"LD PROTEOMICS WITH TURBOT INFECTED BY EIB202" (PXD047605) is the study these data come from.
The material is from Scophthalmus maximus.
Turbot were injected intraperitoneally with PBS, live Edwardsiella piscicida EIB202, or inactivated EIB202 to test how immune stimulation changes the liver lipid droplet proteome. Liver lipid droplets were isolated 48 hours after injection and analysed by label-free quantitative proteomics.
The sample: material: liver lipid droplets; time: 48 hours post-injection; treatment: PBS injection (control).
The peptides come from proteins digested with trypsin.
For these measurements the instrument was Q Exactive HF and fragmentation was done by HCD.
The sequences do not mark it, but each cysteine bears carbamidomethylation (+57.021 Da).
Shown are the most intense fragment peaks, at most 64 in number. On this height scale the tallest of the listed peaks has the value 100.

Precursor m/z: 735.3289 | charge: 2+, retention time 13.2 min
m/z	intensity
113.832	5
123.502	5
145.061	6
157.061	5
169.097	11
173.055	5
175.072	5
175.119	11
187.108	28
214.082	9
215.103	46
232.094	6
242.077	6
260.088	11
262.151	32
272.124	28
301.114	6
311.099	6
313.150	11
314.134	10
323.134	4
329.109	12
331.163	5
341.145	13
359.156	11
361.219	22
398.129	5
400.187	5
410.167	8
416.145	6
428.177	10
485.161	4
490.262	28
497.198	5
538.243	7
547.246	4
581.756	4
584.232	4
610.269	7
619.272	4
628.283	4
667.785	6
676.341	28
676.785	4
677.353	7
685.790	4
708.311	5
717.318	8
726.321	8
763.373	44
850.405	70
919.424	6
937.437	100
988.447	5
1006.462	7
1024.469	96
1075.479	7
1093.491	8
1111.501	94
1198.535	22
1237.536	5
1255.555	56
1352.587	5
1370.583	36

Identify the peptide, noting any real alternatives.
VDGSSSSSSWEVSR
How sure: confident, 99%
Could also be: n/a

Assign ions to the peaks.
internal GS = 145.061; internal SS-H2O = 157.061; internal DG = 173.055; internal SS = 175.072; y(1) = 175.119; a(2) = 187.108; internal GSS-H2O = 214.082; b(2) = 215.103; internal GSS = 232.094; internal DGS-H2O = 242.077; internal DGS = 260.088; y(2) = 262.151; b(3) = 272.124; a(4) = 331.163; b(4)-H2O = 341.145; b(4) = 359.156; y(3) = 361.219; b(5)-H2O = 428.177; y(4) = 490.262; y(10)-H2O 2+ = 547.246; y(12)-H2O 2+ = 619.272; y(12) 2+ = 628.283; y(5) = 676.341; y(13)-H2O 2+ = 676.785; y(13) 2+ = 685.790; prec-H2O 2+ = 726.321; y(6) = 763.373; y(7) = 850.405; y(8)-H2O = 919.424; y(8) = 937.437; y(9)-H2O = 1006.462; y(9) = 1024.469; y(10)-H2O = 1093.491; y(10) = 1111.501; y(11) = 1198.535; y(12)-H2O = 1237.536; y(12) = 1255.555; y(13) = 1370.583

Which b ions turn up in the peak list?
b2, b3 and b4.

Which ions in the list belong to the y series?
y1, y2, y3, y4, y5, y6, y7, y8, y9, y10, y11, y12 and y13.